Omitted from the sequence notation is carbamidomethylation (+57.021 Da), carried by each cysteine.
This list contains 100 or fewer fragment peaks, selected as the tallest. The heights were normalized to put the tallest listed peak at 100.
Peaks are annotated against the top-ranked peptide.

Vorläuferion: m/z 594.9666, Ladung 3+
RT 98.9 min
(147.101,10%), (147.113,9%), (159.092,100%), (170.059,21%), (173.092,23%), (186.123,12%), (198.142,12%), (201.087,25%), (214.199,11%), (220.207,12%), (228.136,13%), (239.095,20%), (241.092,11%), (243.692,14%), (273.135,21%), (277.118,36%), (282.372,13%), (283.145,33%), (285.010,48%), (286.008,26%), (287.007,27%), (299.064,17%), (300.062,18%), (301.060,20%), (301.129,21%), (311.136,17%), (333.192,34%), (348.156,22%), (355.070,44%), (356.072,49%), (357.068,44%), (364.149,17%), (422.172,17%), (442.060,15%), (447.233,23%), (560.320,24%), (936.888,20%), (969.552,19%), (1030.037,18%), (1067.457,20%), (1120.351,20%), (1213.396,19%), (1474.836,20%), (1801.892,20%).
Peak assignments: 147.113 y(1) +K; 333.192 y(2) +W; 447.233 y(3) +N; 560.320 y(4) +I; 201.087 b(2) +AE; 364.149 b(3) +Y; 173.092 a(2); 348.156 FEA internal; 159.092 W immonium
Possible sequences:
- AEYFEAIWNVINWK [very likely]
PTMs: none
Theoretical neutral mass: 1781.8777 Da
Precursor error: +0.1 ppm
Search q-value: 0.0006
Protein match: Superoxide dismutase (MMYC01_204721, A0A175W7X9)
Location: 211-224
Species: Madurella mycetomatis
Measured neutral mass: 1781.878 Da
Residues whose order the peaks leave open: A1-E2, F4-V10

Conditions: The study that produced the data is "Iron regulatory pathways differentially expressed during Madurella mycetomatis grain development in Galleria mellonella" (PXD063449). The sample material stems from Madurella mycetomatis. Sample conditions: strain: MM55; material: mycelia; treatment: iron limitation; time: 7 days; medium: iron-deplete yeast nitrogen base with glucose and glutamine, pH 6.5; extract: SDS lysate, FASP tryptic digest. Peptides were generated by digestion with trypsin. Tandem mass spectra were obtained on Q Exactive by means of HCD fragmentation.